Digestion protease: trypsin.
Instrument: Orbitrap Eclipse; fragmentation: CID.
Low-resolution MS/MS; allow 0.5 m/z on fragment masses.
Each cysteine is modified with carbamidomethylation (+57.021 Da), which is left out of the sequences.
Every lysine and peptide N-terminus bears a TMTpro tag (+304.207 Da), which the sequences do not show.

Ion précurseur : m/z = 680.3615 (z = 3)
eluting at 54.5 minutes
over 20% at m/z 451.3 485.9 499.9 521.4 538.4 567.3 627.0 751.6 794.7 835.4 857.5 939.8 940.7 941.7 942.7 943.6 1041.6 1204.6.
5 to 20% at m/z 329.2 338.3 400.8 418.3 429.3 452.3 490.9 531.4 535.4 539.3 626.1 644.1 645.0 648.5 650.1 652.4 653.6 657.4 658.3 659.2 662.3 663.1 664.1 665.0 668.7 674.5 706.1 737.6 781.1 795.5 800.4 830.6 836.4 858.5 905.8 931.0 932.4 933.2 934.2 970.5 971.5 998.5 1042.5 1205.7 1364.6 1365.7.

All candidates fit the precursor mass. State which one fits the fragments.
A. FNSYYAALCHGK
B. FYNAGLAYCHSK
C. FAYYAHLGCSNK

B - FYNAGLAYCHSK. The b and y ions that match come to 6 for A, 17 for B and 5 for C.

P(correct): 99%
Peak identities: 338.3 is y3++; 400.8 is b4++; 418.3 is y4++; 451.3 is y1; 485.9 is b6++; 499.9 is y5++; 521.4 is b7++ or y2-NH3; 535.4 is y6++; 538.4 is y2; 539.3 is y2 isotope; 657.4 is y3-H2O; 658.3 is y3-H2O isotope; 751.6 is b10++; 794.7 is y11++ or b11++; 800.4 is b4; 835.4 is y4; 836.4 is y4 isotope; 857.5 is b5; 858.5 is b5 isotope; 970.5 is b6; 971.5 is b6 isotope; 998.5 is y5; 1041.6 is b7; 1042.5 is b7 isotope; 1204.6 is b8; 1205.7 is b8 isotope; 1364.6 is b9; 1365.7 is b9 isotope